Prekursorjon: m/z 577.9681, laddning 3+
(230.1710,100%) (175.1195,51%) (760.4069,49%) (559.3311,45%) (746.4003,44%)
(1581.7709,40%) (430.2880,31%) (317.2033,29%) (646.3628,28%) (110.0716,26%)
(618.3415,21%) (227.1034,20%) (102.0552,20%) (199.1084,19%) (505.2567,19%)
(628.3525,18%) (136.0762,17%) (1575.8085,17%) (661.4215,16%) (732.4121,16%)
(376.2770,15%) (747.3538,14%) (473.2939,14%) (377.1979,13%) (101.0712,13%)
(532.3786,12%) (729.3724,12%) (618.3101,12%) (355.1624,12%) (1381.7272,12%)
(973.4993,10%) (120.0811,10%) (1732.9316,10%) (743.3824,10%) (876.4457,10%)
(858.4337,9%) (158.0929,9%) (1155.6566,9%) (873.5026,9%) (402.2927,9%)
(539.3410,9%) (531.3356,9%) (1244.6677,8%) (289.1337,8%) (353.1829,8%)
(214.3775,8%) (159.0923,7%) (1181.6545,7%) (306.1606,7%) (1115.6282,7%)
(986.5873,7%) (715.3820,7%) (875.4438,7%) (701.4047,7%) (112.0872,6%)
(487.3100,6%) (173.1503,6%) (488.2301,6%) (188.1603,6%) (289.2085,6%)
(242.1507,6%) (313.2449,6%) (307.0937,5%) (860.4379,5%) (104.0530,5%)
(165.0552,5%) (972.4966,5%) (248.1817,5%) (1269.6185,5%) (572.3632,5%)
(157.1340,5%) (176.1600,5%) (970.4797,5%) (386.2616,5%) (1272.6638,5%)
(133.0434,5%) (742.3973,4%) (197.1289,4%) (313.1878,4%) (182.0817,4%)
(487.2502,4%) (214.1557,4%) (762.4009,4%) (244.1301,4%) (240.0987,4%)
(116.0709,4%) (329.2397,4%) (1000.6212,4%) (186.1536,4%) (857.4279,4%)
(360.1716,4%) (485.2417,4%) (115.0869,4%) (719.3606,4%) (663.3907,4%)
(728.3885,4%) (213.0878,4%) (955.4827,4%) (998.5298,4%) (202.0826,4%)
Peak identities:
  175.1195 y1 +R
  306.1606 y2 +M
  377.1979 y3 +A
  505.2567 y4 +Q
  618.3415 y5 +L
  746.4003 y6 +Q
  875.4438 y7 +E
  972.4966 y8 +P
  317.2033 b1 +[+229.1629]-S
  430.2880 b2 +L
  559.3311 b3 +E
  646.3628 b4 +S
  760.4069 b5 +N
  158.0929 y1-NH3
  289.1337 y2-NH3
  360.1716 y3-NH3
  487.2502 y4-H2O
  488.2301 y4-NH3
  729.3724 y6-NH3
  857.4279 y7-H2O
  628.3525 b4-H2O
  742.3973 b5-H2O
  743.3824 b5-NH3
  289.2085 a1
  402.2927 a2
  531.3356 a3
  732.4121 a5
  313.1878 int LQA
  355.1624 int PEQ
  101.0712 imm Q
  102.0552 imm E
  104.0530 imm M
  112.0872 imm R-NH3
  230.1710 cleaved tag
Peptide: [+229.1629]-SLESNPEQLQAMR
Chance of being right: 99%
Competing matches: none in contention
Chemical formula: C69[13C]4H123N20[15N]O25S | Theoretical neutral mass: 1730.8824 Da | Bonds covered: 12 of 12 | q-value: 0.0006 | From protein: Helicase MOV-10 (MOV10, Q9HCE1) | Residues: 496-508 | Precursor neutral mass: 1730.882 Da | Order taken from the database: none

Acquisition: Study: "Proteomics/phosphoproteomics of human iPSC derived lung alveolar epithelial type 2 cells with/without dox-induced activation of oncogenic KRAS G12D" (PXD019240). Sample organism: Homo sapiens. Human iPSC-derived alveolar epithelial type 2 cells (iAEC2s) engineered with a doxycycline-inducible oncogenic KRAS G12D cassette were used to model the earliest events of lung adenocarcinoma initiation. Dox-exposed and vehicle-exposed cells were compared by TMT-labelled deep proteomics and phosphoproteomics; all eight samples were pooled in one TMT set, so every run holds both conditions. Sample conditions: strain: iPSC line with NKX2-1 GFP and SFTPC tdTomato reporters; material: iPSC-derived alveolar epithelial type 2 cells; genotype: doxycycline-inducible KRAS G12D in AAVS1; extract: whole proteome; tmt mix: doxycycline vs vehicle. Protease used: trypsin. MS/MS acquired on Q Exactive HF-X. The software merged each recognised isotope cluster into one peak at charge 1.